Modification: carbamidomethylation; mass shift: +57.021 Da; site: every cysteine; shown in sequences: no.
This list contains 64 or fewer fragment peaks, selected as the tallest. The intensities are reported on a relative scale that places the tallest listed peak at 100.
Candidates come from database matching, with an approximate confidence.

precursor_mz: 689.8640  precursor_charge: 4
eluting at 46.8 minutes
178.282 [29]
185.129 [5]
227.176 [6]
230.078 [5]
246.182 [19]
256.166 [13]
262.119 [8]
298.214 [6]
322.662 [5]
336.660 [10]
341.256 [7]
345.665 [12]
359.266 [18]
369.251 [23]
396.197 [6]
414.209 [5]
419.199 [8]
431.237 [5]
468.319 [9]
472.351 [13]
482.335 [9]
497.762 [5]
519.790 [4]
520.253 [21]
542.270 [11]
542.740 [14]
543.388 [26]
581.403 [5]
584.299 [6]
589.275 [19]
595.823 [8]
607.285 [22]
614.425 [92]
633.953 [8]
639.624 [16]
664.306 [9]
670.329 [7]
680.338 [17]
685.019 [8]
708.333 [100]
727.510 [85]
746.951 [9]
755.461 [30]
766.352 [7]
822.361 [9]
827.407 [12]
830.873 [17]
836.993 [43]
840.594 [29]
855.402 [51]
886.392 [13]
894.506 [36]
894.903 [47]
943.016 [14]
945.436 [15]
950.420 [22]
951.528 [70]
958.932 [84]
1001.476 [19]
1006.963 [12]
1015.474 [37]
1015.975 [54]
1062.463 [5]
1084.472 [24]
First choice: RFSESTFNDYQREQQLLAAIIVK (99%)
Modified residues: none; Calculated monoisotopic mass: 2755.4293 Da; Error: -0.9 ppm; Share of listed intensity explained: 87%; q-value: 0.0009; Measured neutral mass: 2755.427 Da; Order not fixed by the main ion series: R1-E4, Q11-R12, V22-K23
Matched peaks:
246.18 y2
359.27 y3
472.35 y4
543.39 y5
614.43 y6
727.51 y7
840.59 y8
755.46 y13++
836.99 y14++
894.51 y15++
951.53 y16++
520.25 b4
607.29 b5
708.33 b6
855.40 b7
1084.47 b9
542.74 b9++
766.35 b12++
830.87 b13++
894.90 b14++
958.93 b15++
639.62 b15+++
1015.47 b16++
341.26 y3-H2O
746.95 y13-NH3++
943.02 y16-NH3++
589.28 b5-H2O
345.67 b6-H2O++
419.20 b7-H2O++
822.36 b13-NH3++
886.39 b14-NH3++
950.42 b15-NH3++
1006.96 b16-NH3++
680.34 a6
827.41 a7
185.13 internal LA
227.18 internal LL
230.08 internal ND
256.17 internal LAA
262.12 internal FN
298.21 internal LLA
369.25 internal LLAA
414.21 internal QRE
542.27 internal QREQ
1015.98 b16++ iso1

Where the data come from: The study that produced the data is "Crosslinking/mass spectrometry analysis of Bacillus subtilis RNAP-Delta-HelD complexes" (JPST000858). Experimental condition: organism: Bacillus subtilis; material: purified RNA polymerase complex; genotype: RNAP from helD and rpoE (delta) deletion strain; treatment: delta and HelD added; extract: SEC-enriched crosslinked peptides; fraction: SEC fraction 7. Proteolytic enzyme: trypsin. What were the spectra measured on? Orbitrap Fusion Lumos.